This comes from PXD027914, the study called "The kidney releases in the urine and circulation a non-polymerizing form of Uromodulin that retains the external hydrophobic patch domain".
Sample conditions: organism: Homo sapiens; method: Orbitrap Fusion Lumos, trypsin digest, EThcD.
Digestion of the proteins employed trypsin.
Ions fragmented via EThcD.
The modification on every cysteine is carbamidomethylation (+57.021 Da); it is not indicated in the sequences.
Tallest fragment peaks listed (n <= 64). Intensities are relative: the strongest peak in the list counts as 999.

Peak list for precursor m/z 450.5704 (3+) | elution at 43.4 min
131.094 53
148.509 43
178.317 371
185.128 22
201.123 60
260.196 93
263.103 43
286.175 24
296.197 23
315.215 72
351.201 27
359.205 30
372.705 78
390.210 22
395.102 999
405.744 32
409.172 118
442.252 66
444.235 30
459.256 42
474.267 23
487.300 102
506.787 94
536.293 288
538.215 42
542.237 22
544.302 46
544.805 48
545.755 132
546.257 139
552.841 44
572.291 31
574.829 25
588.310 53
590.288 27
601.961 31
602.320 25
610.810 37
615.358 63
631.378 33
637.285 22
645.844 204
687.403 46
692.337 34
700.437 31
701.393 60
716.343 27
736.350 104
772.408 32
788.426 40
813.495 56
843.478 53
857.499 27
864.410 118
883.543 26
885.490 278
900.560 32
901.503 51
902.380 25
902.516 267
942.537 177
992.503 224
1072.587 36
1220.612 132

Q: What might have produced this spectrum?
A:
1. FDEEVVQKDIK (0.99)

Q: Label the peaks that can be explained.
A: y2+ = 260.196; y5+ = 631.378; y9++ = 544.302; z1+ = 131.094; z3+ = 359.205; z4+ = 487.300; z5+ = 615.358; z7+ = 813.495; z8+ = 942.537; z9++ = 536.293; b2+ = 263.103; b9++ = 545.755; c3+ = 409.172; c4+ = 538.215; c5+ = 637.285; c6+ = 736.350; c7+ = 864.410; c8+ = 992.503; c10+ = 1220.612; c10++ = 610.810; z9+H+ = 1072.587; y9++ isotope = 544.805; b9++ isotope = 546.257

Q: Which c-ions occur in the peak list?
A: c3, c4, c5, c6, c7, c8 and c10.

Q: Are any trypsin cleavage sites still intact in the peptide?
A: Missed cleavages: 1; C-terminal to K8.